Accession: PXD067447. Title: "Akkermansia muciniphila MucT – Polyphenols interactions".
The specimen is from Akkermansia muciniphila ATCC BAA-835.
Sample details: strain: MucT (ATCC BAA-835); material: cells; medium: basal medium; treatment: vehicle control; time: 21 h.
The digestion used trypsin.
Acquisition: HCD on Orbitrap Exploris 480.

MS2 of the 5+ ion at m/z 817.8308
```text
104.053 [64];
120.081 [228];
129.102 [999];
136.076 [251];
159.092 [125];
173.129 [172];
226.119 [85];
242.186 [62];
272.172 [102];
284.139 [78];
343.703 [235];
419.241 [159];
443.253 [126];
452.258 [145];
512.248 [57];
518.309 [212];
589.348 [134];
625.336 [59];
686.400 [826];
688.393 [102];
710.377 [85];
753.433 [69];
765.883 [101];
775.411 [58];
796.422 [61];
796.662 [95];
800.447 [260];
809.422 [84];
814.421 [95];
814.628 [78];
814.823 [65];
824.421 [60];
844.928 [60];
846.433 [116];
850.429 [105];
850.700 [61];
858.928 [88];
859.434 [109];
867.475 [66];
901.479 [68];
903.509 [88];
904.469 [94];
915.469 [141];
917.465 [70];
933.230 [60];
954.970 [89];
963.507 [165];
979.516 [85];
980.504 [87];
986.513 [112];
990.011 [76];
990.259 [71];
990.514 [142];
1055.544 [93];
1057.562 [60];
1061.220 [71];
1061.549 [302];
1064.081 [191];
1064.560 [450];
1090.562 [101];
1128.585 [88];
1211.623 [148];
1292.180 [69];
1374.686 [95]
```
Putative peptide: KNLFVNKSPEGSEQWLTPWVELKYFTYNPAVFPR (prob. 0.90)
Calculated monoisotopic mass: 4084.0887 Da; Precursor error: +7.1 ppm; Matched intensity: 47%; Backbone bonds with an ion: 11 of 33; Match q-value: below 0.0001; Observed mass: 4084.118 Da
Identified fragments:
mz,ion
120.081,immonium F
136.076,immonium Y
159.092,immonium W
226.119,b2-NH3
242.186,LK internal
272.172,y2
284.139,PW internal
343.703,y6^2
419.241,y3
512.248,PWVE internal
518.309,y4
589.348,y5
625.336,PWVEL internal
686.400,y6
753.433,PWVELK internal
800.447,y7
814.421,parent-NH3^5
814.628,parent-NH3^5 13C
814.823,parent-NH3^5 13C2
963.507,y8
1055.544,y17-NH3^2
1064.560,y9
1211.623,y10
1292.180,b22^2
1374.686,y11